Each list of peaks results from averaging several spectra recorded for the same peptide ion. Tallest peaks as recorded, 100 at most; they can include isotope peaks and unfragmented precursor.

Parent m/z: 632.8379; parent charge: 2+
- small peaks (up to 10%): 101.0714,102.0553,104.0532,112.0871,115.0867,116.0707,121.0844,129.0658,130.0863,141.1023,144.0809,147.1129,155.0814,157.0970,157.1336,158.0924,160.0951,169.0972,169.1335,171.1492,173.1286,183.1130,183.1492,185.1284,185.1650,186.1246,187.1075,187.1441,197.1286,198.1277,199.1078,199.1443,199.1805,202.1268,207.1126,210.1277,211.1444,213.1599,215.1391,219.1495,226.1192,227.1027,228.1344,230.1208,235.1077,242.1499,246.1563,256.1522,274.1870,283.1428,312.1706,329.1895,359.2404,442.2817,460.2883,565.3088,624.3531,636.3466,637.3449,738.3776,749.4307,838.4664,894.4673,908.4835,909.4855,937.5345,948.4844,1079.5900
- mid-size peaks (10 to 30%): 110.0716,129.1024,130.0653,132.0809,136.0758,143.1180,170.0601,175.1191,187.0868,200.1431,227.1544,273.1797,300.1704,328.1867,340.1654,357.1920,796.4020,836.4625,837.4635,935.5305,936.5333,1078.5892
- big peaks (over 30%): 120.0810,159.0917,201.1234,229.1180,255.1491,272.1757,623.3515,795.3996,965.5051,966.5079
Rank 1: WIGIGDYTIRA [99%]
Mods: none
Theoretical neutral mass: 1263.6612 Da
Matched intensity: 41%
Backbone bonds with an ion: 9 of 10
From protein: Gamma-glutamyl phosphate reductase (proA, P07004)
Taxon: Escherichia coli
Residues whose order the peaks leave open: R10-A11
Fragment assignments: 112.0871 immonium R-NH3 | 136.0758 immonium Y | 159.0917 immonium W | 160.0951 immonium W M+1 | 228.1344 internal-GIG | 246.1563 y2 | 272.1757 a2 | 273.1797 a2 M+1 | 274.1870 a2 M+2 | 300.1704 b2 | 357.1920 b3 | 359.2404 y3 | 442.2817 y4-H2O | 460.2883 y4 | 623.3515 y5 | 624.3531 y5 M+1 | 738.3776 y6 | 795.3996 y7 | 796.4020 y7 M+1 | 908.4835 y8 | 909.4855 y8 M+1 | 948.4844 y9-NH3 | 965.5051 y9 | 966.5079 y9 M+1 | 1078.5892 y10 | 1079.5900 y10 M+1

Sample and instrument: The sample was prepared from Escherichia coli. Method used for fragmentation: HCD.